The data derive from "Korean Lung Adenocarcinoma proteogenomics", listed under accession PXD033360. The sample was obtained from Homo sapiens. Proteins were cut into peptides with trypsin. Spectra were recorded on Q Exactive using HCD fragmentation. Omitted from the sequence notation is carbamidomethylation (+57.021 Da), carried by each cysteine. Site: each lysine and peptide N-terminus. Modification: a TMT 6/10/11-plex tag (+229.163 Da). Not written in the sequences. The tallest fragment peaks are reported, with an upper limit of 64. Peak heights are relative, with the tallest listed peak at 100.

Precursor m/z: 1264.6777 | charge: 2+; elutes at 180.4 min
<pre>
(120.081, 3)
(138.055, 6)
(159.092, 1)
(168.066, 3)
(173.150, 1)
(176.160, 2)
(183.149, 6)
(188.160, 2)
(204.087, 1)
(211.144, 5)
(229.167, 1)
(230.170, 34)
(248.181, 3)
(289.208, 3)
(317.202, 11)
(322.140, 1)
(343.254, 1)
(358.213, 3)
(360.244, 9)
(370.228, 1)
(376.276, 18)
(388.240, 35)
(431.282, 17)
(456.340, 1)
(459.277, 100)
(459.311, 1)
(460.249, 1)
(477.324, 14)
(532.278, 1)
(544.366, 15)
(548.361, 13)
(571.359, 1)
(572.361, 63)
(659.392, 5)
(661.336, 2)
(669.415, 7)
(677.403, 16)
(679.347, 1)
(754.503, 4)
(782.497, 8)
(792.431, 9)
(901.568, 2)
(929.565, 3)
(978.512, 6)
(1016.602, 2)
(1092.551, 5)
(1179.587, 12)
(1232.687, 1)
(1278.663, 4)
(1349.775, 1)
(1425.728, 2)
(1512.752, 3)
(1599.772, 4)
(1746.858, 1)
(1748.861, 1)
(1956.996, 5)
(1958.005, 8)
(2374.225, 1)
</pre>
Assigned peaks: 459.277 b3+ | 572.361 b4+ | 388.240 b2+ | 230.170 cleaved tag | 376.276 y1+ | 431.282 a3+ | 677.403 y4+ | 544.366 a4+ | 477.324 y2+ | 548.361 y3+ | 1179.587 y8+ | 317.202 b1+ | 360.244 a2+ | 792.431 y5+ | 782.497 b6+ | 1958.005 y15+ isotope | 669.415 b5+ | 978.512 y6+ | 183.149 int LP-CO | 1092.551 y7+ | 211.144 int LP | 1956.996 y15+ | 659.392 y4-H2O+ | 754.503 a6+ | 1599.772 y12+ | 1278.663 y9+ | 1512.752 y11+ | 120.081 immonium F | 929.565 b7+ | 289.208 a1+ | 358.213 int PIF | 1425.728 y10+ | 901.568 a7+ | 1016.602 b8+ | 1232.687 b10-H2O+ | 459.311 y2-H2O+ | 1746.858 y13+ | 159.092 immonium W | 370.228 b2-H2O+ | 1349.775 b11+ | 532.278 int PIFSS | 322.140 int FSS | 679.347 int PIFSSF
Candidate peptides:
1. SAALPIFSSFVSNWDEATK (confident)
Mods: only the fixed ones | Precursor mass error: +1.7 ppm | Share of listed intensity explained: 94% | Cleavages seen: 18 of 18 | Taxon: Homo sapiens | Precursor neutral mass: 2527.341 Da | Order taken from the database: none